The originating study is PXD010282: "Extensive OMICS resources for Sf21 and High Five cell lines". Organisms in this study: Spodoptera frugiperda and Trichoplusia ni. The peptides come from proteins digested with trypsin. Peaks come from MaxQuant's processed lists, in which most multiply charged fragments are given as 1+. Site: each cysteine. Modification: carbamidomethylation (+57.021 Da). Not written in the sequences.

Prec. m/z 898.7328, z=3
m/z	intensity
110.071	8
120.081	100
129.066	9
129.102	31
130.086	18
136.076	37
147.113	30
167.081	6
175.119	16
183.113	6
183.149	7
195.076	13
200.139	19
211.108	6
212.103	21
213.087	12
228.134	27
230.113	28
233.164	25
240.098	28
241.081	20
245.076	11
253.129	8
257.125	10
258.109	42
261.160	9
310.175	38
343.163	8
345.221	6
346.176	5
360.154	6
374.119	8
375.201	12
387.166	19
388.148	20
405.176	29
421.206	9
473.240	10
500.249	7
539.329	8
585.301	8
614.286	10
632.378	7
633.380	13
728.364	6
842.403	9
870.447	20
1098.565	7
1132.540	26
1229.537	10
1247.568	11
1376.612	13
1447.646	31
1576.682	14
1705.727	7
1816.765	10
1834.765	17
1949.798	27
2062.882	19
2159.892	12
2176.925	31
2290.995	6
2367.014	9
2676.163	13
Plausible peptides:
#1 QEFINLDEEEAEDFDREFQYK (0.99)
Monoisotopic mass: 2693.1769 Da | Bonds covered: 15 of 20 | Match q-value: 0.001 | Protein: Myeloid leukemia factor isoform X1 (LOC118271750, A0A9R0D7X2) | Protein's organism: Spodoptera frugiperda | Residues whose order the peaks leave open: Q1-E2, E10-A11, F14-D15, R16-E17, F18-Q19
Annotation: {"120.081": "immonium F", "129.102": "y_1-H2O", "130.086": "y_1-NH3", "136.076": "immonium Y", "147.113": "y_1", "200.139": "IN-CO internal", "211.108": "y_3-NH3^2", "228.134": "IN internal", "230.113": "a_2", "233.164": "FI-CO internal", "240.098": "b_2-H2O", "241.081": "b_2-NH3", "245.076": "DE internal", "258.109": "b_2", "261.160": "FI internal", "310.175": "y_2", "343.163": "NLD internal", "374.119": "DEE internal", "375.201": "FIN internal", "387.166": "b_3-H2O", "388.148": "b_3-NH3", "405.176": "b_3", "421.206": "y_3-NH3", "500.249": "b_4-H2O", "585.301": "y_4", "614.286": "b_5-H2O", "728.364": "b_6-NH3", "842.403": "b_7-H2O", "870.447": "y_6", "1132.540": "y_8", "1229.537": "b_10-H2O", "1247.568": "y_9", "1376.612": "y_10", "1576.682": "y_12", "1705.727": "y_13", "1816.765": "y_14-H2O", "1834.765": "y_14", "1949.798": "y_15", "2062.882": "y_16", "2159.892": "y_17-NH3", "2176.925": "y_17", "2367.014": "b_19-H2O"}